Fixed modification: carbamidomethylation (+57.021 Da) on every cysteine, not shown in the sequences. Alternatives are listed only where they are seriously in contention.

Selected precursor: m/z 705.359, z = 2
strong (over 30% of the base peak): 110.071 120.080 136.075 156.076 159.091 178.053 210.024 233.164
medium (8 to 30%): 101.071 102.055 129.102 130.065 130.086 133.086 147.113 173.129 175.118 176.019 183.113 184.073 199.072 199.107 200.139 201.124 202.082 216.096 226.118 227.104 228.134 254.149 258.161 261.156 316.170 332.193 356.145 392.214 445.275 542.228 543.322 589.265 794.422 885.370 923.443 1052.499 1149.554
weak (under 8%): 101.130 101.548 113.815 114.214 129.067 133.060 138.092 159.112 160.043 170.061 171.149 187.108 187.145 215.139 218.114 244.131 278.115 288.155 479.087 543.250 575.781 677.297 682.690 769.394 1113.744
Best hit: FLPEEWYIANK
Confidence: almost certain
Not ruled out: none
PTMs: none
Bond coverage: 7 of 10
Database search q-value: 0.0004
Protein's organism: Mus musculus
Observed mass: 1408.703 Da
Residues whose order the peaks leave open: F1-L2, W6-Y7
Fragment ions:
| m/z | ion |
|---|---|
| 120.08 | imm(F) |
| 233.16 | a(2) |
| 159.09 | imm(W) |
| 136.08 | imm(Y) |
| 129.10 | y(1)-H2O |
| 356.15 | int. PEE |
| 332.19 | y(3) |
| 147.11 | y(1) |
| 261.16 | b(2) |
| 130.09 | y(1)-NH3 |
| 445.28 | y(4) |
| 102.06 | imm(E) |
| 794.42 | y(6) |
| 1149.55 | b(9) |
| 1052.50 | y(8) |
| 244.13 | y(2)-NH3 |

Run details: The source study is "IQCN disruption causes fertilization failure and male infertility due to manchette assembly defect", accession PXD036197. Source species: Mus musculus. Sample conditions: strain: C57BL/6J; material: testis; time: 8 weeks of age; extract: calmodulin immunoprecipitation eluate. Enzyme used for proteolysis: trypsin. The data come from Q Exactive HF. Charge deconvolution was applied to those fragments whose charge was readable.